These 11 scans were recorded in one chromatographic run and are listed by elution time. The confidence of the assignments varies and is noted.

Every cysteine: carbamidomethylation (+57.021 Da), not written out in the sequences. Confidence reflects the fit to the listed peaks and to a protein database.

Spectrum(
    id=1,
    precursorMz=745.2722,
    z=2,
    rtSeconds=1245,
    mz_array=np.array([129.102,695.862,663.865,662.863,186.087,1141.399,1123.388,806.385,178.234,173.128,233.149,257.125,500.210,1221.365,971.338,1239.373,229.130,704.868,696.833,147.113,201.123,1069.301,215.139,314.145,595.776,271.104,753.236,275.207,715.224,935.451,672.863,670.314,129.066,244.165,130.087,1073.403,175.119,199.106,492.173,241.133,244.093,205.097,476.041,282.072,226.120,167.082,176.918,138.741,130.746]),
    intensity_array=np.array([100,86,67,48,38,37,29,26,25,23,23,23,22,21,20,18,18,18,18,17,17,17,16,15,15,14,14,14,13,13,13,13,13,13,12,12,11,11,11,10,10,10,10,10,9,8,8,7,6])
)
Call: AGGAGGEGS(ph)DDDTSLT
Reliability: 0.80
Runners-up: AGGAGGEGSDDDTS(ph)LT (prob. 0.05); something else (prob. 0.15)
The site of the modification is ambiguous.
Identified fragments (top candidate):
b2 129.066
b3 186.087
y2-H2O 215.139
a4 229.130
y2 233.149
internal GGE 244.093
b4 257.125
b5 314.145
b7 500.210
b12-H3PO4 971.338
b12 1069.301
b14-H2O 1239.373

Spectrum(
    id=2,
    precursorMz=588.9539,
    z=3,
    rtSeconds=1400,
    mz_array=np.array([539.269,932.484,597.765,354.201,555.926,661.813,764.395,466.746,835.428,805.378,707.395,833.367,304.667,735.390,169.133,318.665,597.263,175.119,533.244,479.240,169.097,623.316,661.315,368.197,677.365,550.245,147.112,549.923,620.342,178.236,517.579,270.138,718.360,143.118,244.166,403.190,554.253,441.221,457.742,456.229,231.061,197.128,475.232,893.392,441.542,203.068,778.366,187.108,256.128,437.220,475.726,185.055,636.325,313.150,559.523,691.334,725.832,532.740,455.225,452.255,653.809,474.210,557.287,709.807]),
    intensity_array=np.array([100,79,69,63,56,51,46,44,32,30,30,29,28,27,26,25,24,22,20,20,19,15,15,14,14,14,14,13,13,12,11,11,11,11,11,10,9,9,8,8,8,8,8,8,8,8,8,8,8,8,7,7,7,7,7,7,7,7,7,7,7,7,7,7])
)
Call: NRQGT(ph)PVPASGPAAAYK
Reliability: 0.99
Mods: phosphorylation on T5
Chemical formula: C73H118N23O26P
Matched intensity: 42%
Identified fragments:
y1 147.112
internal PAS 256.128
b5-H3PO4(2+) 270.138
internal PASG 313.150
b6-H3PO4(2+) 318.665
b7-H3PO4(2+) 368.197
y4 452.255
b4 456.229
y10-H2O(2+) 457.742
y10(2+) 466.746
b5-H3PO4 539.269
y6 620.342
b6-H3PO4 636.325
y7 677.365
b7-H3PO4 735.390
y8 764.395
a7 805.378
b7 833.367
y9 835.428
y10 932.484

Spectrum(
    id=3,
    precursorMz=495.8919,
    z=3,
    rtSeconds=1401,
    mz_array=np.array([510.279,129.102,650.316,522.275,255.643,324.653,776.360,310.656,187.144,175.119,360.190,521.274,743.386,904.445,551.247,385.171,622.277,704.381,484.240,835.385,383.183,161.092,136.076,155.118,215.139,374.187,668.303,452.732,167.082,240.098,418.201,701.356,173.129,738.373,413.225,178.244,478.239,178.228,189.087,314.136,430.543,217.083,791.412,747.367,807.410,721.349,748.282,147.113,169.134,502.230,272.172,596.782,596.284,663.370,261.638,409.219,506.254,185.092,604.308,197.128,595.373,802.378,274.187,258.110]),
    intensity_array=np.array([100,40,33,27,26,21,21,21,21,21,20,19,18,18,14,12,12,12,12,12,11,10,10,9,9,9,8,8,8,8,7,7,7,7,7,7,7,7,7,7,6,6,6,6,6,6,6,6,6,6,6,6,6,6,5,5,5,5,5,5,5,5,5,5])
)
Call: VPSEAPS(ph)PMPTHR
Reliability: 0.99
Mods: phosphorylation on S7
Chemical formula: C60H97N18O22PS
Matched intensity: 36%
Identified fragments:
a2 169.134
y1 175.119
b2 197.128
y4(2+) 255.643
internal PSE 314.136
internal PSEA 385.171
y3 413.225
b5 484.240
y4 510.279
y11-H3PO4(2+) 596.284
y11-H3PO4(2+) iso1 596.782
b7-H3PO4 650.316
y6-NH3 721.349
y6 738.373
b8-H3PO4 747.367
y8-H3PO4 904.445

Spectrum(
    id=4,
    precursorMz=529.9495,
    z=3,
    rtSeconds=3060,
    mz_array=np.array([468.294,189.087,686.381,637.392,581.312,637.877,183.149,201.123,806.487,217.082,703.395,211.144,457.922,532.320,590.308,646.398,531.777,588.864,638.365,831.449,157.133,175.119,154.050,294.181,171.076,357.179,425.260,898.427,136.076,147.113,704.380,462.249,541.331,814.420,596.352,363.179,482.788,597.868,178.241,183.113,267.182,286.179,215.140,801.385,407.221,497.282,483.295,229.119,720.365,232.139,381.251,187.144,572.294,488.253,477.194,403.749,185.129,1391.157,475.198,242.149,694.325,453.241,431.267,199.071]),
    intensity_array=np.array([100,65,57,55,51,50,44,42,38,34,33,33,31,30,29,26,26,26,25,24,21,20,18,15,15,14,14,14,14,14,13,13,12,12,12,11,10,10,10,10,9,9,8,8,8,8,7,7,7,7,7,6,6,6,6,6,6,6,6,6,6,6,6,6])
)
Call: SEPLVSGIRT(ph)PPVR
Reliability: 0.65
Runners-up: SEPLVS(ph)GIRTPPVR (prob. 0.30)
The site of the modification is ambiguous.
Identified fragments (top candidate):
y1 175.119
a2 189.087
b2-H2O 199.071
b2 217.082
internal PPV 294.181
y12(3+) 457.922
y4 468.294
internal T(ph)PPV 475.198
y9-H3PO4(2+) 482.788
precursor-H3PO4(3+) 497.282
y9(2+) 531.777
y10-H3PO4(2+) 532.320
y10(2+) 581.312
y11-H3PO4(2+) 588.864
y12-H3PO4(2+) 637.392
y12(2+) 686.381

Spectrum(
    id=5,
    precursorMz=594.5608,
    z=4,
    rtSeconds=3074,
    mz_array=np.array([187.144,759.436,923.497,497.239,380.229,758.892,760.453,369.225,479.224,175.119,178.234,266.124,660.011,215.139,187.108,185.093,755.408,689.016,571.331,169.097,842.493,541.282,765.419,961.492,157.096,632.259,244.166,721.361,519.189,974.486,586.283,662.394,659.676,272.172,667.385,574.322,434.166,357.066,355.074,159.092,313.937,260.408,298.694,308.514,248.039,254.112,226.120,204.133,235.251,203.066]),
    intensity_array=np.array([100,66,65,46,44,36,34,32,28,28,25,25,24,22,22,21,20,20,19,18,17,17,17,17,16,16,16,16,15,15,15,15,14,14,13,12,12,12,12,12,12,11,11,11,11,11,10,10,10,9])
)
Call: TLPSSSCLVAYKKT(ph)PPPVPPR
Reliability: 0.65
Runners-up: TLPSSSCLVAY(ph)KKTPPPVPPR (prob. 0.20); something else (prob. 0.15)
The site of the modification is ambiguous.
Identified fragments (top candidate):
y1 175.119
a2 187.144
b2 215.139
y2 272.172
y3 369.225
y7(2+) 380.229
internal PSSSC 519.189
y17(3+) 659.676
y17(3+) iso1 660.011
y6 662.394
y13(2+) 765.419
y8-H3PO4 842.493

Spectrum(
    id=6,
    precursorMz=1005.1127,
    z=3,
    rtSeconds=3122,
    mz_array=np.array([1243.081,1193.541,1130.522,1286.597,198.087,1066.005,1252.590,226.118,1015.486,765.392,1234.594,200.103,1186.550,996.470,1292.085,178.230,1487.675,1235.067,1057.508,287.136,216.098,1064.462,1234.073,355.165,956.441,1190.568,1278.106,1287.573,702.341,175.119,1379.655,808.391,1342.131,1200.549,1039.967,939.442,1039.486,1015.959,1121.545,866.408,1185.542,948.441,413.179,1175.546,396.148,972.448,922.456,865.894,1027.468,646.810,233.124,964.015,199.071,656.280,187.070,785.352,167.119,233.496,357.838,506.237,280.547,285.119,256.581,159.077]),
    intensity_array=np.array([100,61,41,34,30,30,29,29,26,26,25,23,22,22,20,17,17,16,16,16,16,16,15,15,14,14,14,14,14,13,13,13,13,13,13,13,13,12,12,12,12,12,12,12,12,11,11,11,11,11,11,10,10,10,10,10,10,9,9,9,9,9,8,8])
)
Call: GSAQSPQETGEISRPQS(ph)PESDRDIFGAS
Reliability: 0.85
Runners-up: GSAQSPQETGEIS(ph)RPQSPESDRDIFGAS (prob. 0.05)
The site of the modification is ambiguous.
Mods: phosphorylation on S17
Chemical formula: C120H190N37O52P
Matched intensity: 52%
Identified fragments (top candidate):
y2-H2O 159.077
b3-H2O 198.087
internal AQ 200.103
b3 216.098
internal PQ 226.118
internal SAQ 287.136
internal PQE 355.165
b5-H2O 413.179
y7 765.392
b8 785.352
y16-H3PO4(2+) 865.894
y17-H3PO4(2+) 922.456
precursor-H3PO4(3+) 972.448
y19-H3PO4(2+) 1015.486
y19(2+) 1064.462
y20-H3PO4(2+) 1066.005
y21-H3PO4(2+) 1130.522
y11-H2O 1175.546
b12 1185.542
y11 1193.541
y23-H3PO4(2+) 1243.081
y24-H3PO4(2+) 1286.597
y23(2+) 1292.085
y14-H3PO4 1487.675

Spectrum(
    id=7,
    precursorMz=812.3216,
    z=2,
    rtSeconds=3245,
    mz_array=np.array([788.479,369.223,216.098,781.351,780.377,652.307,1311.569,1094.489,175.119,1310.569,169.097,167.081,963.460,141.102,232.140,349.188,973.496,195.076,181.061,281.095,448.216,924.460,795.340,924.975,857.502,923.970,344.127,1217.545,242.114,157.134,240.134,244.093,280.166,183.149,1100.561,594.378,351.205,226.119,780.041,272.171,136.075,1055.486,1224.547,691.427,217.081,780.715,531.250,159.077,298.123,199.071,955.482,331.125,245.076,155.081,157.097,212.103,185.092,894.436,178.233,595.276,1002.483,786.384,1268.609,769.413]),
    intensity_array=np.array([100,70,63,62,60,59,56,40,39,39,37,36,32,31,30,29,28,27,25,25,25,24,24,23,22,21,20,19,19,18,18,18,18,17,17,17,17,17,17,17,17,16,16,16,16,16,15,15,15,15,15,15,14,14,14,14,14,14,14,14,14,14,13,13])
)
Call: SQSEMS(ph)LEGFSEGR
Reliability: 0.98
Mods: phosphorylation on S6
Chemical formula: C62H99N18O29PS
Matched intensity: 29%
Identified fragments:
y1 175.119
b2-NH3 199.071
b2 216.098
y2 232.140
y4 448.216
y6 652.307
y7 781.351
y8 894.436
y9-H3PO4 963.460
y10-H3PO4 1094.489
y12-H3PO4 1310.569
y12-H3PO4 iso1 1311.569

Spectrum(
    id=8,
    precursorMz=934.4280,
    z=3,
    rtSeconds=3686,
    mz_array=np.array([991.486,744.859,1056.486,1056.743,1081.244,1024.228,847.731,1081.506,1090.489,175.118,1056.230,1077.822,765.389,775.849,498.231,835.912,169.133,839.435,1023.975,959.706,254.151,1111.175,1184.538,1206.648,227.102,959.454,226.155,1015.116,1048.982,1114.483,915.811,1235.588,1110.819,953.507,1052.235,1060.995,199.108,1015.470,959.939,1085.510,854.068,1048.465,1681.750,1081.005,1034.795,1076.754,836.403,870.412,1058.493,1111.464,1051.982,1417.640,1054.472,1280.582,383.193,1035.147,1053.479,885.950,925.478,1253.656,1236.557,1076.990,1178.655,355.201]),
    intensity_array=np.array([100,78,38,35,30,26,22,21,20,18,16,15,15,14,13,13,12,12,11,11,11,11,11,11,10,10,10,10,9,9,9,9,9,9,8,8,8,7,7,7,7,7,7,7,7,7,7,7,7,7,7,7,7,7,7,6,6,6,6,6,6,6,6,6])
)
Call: VPAEGSEGTPEGQAGT(ph)PGFLTSPELHR
Reliability: 0.50
Runners-up: something else (prob. 0.50)
Identified fragments:
a2 169.133
y1 175.118
y7 839.435
b11 1054.472
y11 1253.656
y12-NH3 1417.640

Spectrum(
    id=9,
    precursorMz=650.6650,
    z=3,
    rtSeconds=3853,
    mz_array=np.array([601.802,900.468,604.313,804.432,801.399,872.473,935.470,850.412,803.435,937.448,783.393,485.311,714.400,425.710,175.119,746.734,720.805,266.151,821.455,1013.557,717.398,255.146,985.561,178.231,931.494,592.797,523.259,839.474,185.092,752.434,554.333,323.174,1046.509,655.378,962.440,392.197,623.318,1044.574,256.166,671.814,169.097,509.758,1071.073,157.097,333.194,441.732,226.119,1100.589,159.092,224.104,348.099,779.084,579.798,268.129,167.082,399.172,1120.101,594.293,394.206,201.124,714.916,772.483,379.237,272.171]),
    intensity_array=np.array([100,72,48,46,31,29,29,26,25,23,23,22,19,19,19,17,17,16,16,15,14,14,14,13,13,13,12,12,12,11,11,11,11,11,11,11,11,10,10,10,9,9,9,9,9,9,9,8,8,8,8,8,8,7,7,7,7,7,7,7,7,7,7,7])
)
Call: MERPSISVISPTS(ph)PGALK
Reliability: 0.85
Runners-up: something else (prob. 0.15)
Mods: phosphorylation on S13
Chemical formula: C81H141N22O29PS
Matched intensity: 34%
Identified fragments:
internal PGA 226.119
b7-H2O(2+) 392.197
y8(2+) 425.710
b8-H2O(2+) 441.732
y5 485.311
y6-H3PO4 554.333
y7-H3PO4 655.378
y8-H3PO4 752.434
b7-H2O 783.393
b7 801.399
y9-H3PO4 839.474
y8 850.412
a8 872.473
b8 900.468
y9 937.448
a9 985.561
b9 1013.557
b10 1100.589

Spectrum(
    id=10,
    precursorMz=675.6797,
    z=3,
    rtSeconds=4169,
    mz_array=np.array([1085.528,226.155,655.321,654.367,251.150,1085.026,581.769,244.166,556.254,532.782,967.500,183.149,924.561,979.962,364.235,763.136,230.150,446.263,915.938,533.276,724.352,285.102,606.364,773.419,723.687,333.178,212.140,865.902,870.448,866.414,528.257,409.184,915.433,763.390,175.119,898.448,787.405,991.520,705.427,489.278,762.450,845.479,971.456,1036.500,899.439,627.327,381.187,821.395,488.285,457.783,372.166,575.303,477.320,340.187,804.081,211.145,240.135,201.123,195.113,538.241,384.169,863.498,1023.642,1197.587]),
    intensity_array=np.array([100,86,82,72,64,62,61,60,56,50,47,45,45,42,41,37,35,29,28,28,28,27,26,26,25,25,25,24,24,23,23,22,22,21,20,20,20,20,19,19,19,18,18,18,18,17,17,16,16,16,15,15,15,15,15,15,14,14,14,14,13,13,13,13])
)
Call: LHIIEVGTPPT(ph)GNQPFPK
Reliability: 0.99
Mods: phosphorylation on T11
Chemical formula: C90H142N23O28P
Matched intensity: 31%
Identified fragments:
y2-H2O 226.155
y2 244.166
b2 251.150
b3 364.235
b4 477.320
y4 488.285
y10-H3PO4(2+) 532.782
y10(2+) 581.769
b5 606.364
b6 705.427
b7 762.450
y7 787.405
b8-H2O 845.479
b8 863.498
y8-H3PO4 870.448
y9-H3PO4 967.500

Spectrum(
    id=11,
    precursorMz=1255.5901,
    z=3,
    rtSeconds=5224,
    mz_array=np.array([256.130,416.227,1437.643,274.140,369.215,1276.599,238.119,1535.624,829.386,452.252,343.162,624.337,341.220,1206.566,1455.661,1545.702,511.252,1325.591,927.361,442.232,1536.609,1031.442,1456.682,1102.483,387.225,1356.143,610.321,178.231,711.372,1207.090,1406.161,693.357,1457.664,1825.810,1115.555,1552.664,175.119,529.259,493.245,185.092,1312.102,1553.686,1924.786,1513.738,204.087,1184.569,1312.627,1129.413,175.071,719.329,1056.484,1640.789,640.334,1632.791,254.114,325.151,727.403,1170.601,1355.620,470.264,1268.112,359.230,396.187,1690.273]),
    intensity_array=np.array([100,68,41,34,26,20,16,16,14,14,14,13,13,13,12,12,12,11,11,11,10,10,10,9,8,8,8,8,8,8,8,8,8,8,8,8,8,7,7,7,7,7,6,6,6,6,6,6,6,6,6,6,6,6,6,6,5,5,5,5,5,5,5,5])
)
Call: SSVLPSALTTSAPSSAVSVVSSVDPTHASDTGGES(ph)PGSR
Reliability: 0.80
Runners-up: SSVLPSALTTSAPSSAVSVVSSVDPTHASDT(ph)GGESPGSR (prob. 0.10)
The site of the modification is ambiguous.
Identified fragments (top candidate):
b2 175.071
y1 175.119
internal PS 185.092
b3-H2O 256.130
b3 274.140
internal SAPS 343.162
a4 359.230
b4-H2O 369.215
b4 387.225
y4 416.227
internal PSSAV 442.232
internal PSALT 470.264
b7-H2O 624.337
y15-H3PO4(2+) 719.329
y9-H3PO4 829.386
y9 927.361
y11-H3PO4 1031.442
y12-H3PO4 1102.483
y11 1129.413
y25-H3PO4(2+) 1184.569
y27-H3PO4(2+) 1276.599
y28-H3PO4(2+) 1312.102
y27(2+) 1325.591
y29-H3PO4(2+) 1355.620
y30-H3PO4(2+) 1406.161
y15-H3PO4 1437.643
y31-H3PO4(2+) 1456.682
y15 1535.624
y16-H3PO4 1552.664
y32-NH3(2+) 1553.686
y35-H3PO4(2+) 1640.789
y19-H3PO4 1825.810

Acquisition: The sample comes from Mus musculus. Sample details: strain: C57; material: sensorimotor cortex homogenate; treatment: alpha-synuclein preformed fibrils; time: 3 months post-injection; extract: phosphopeptide enrichment (PolyMAC). The proteins underwent trypsin digestion. Instrument: Orbitrap Fusion Lumos, HCD.